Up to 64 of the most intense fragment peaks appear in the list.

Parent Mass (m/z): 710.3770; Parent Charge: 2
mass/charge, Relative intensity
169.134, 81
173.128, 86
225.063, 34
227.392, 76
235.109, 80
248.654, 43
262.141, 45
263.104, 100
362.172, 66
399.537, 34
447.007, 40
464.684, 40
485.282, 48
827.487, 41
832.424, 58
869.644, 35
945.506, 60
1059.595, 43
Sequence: DFVLITNVEQNK, probability 90%
Explained intensity: 36%
Bonds covered: 4 of 11
Organism: Streptococcus pneumoniae
Measured neutral mass: 1418.739 Da
Order not fixed by the main ion series: D1-F2, T6-K12
Explained peaks: y7 832.424, y8 +I 945.506, b2 +DF 263.104, b3 +V 362.172, a2 235.109

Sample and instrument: Sample organism: Streptococcus pneumoniae D39. The study examines how the conserved streptococcal S protein (Ess) coordinates cell wall repair and modification in Streptococcus pneumoniae. Proteins interacting with the S protein were identified by GFP-Trap pull-down of a GFP-Ess fusion strain compared with a strain expressing GFP alone as a negative control, followed by LC-MS/MS. Sample conditions: strain: D39; material: cell lysate; medium: C+Y medium; time: exponential phase (OD600 0.2); extract: GFP-Trap pull-down. Digestion: trypsin. MS instrument: Orbitrap Exploris 480.